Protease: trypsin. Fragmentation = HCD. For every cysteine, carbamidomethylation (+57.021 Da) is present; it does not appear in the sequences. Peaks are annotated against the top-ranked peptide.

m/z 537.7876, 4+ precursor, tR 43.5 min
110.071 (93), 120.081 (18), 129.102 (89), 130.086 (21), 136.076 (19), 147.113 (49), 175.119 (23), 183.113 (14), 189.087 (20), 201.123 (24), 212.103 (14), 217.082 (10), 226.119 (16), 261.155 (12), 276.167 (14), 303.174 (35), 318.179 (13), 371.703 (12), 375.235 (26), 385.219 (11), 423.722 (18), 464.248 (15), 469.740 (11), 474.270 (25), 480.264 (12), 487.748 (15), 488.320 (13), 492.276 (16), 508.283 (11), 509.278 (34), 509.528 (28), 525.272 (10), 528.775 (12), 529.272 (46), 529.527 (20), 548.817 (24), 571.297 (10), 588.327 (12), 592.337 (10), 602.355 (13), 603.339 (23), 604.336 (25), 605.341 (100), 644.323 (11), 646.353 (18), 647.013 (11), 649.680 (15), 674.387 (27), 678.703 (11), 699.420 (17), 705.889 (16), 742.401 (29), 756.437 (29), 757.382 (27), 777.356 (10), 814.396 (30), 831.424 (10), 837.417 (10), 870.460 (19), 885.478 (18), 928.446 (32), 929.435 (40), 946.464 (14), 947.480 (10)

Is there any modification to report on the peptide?
No.

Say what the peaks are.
[(175.12, "y1"), (605.34, "y5"), (303.17, "y5^2+"), (742.40, "y6"), (371.70, "y6^2+"), (870.46, "y7"), (492.28, "y8^2+"), (548.82, "y9^2+"), (603.34, "y16^3+"), (646.35, "y17^3+"), (678.70, "y18^3+"), (509.28, "y18^4+"), (212.10, "b2"), (604.34, "y10-NH3^2+"), (110.07, "H immonium"), (120.08, "F immonium"), (509.53, "y18^4+ isotope")]

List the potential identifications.
1) NPETRPSAAQLLQHPFVSR: high, 99%